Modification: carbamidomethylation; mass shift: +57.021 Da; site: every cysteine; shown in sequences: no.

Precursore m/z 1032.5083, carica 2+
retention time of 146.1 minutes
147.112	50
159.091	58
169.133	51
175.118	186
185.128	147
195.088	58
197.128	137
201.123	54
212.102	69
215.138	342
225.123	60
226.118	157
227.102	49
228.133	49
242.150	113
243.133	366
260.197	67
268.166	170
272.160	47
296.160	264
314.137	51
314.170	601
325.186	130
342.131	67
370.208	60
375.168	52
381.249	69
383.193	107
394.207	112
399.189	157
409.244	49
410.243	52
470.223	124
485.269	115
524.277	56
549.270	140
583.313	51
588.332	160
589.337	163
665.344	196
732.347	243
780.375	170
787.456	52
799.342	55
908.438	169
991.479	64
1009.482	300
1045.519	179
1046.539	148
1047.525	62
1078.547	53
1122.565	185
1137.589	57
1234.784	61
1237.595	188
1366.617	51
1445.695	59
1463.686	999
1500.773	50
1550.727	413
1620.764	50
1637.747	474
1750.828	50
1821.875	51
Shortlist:
- ELALSSPEDLTQDFEELK (0.99)
Formula: C90H142N20O35
Calculated monoisotopic mass: 2062.9946 Da
Mass error: +3.6 ppm
Cleavages seen: 14 of 17
From protein: Microtubule-associated protein 1A (Map1a, Q9QYR6)
Location: 522-539
Order not shown by the fragments: E1-L2, F14-E16
What each peak is: 147.11 = y_1, 260.20 = y_2, 665.34 = y_5, 780.38 = y_6, 908.44 = y_7, 1009.48 = y_8, 1122.57 = y_9, 1237.60 = y_10, 1366.62 = y_11, 1463.69 = y_12, 732.35 = y_12^2, 1550.73 = y_13, 1637.75 = y_14, 1750.83 = y_15, 1821.88 = y_16, 243.13 = b_2, 314.17 = b_3, 991.48 = y_8-H2O, 225.12 = b_2-H2O, 296.16 = b_3-H2O, 409.24 = b_4-H2O, 583.31 = b_6-H2O, 215.14 = a_2, 185.13 = int(LA), 201.12 = int(LS), 227.10 = int(PE), 272.16 = int(ALS), 342.13 = int(PED)

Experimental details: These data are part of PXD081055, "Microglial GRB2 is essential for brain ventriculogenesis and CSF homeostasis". The sample analysed here came from Mus musculus. Experimental condition: material: whole brain; genotype: microglia-specific Grb2 knockout (Cx3cr1-Cre Grb2 fl/fl); health: hydrocephalus. Peptides were produced with trypsin as the protease. Mass spectrometer: Q Exactive Plus. Fragmentation method: HCD.